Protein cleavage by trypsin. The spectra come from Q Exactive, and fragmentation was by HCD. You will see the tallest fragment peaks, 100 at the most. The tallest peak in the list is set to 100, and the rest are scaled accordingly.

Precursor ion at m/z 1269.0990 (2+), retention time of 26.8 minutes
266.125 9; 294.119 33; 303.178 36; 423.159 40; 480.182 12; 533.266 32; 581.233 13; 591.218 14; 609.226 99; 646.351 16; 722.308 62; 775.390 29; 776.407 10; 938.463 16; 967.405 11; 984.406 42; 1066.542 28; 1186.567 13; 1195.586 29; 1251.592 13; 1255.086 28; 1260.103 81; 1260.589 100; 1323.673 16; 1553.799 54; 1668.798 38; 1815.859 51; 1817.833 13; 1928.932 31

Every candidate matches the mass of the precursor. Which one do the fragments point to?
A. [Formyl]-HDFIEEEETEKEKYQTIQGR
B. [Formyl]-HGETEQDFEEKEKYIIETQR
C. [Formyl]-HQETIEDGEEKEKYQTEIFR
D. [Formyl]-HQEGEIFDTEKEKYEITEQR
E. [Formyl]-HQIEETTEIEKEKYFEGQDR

D, namely [Formyl]-HQEGEIFDTEKEKYEITEQR.

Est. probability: 90%
Ions assigned: a2 = 266.125; b2 = 294.119; y2 = 303.178; b3 = 423.159; b4 = 480.182; y4 = 533.266; a5 = 581.233; b5-18 = 591.218; b5 = 609.226; y5 = 646.351; b6 = 722.308; y6 = 775.390; y7 = 938.463; b8 = 984.406; y8 = 1066.542; y19(2+) = 1186.567; y9 = 1195.586; parent-18(2+) = 1260.103; parent-17(2+) = 1260.589; y10 = 1323.673; y12 = 1553.799; y13 = 1668.798; y14 = 1815.859; y15 = 1928.932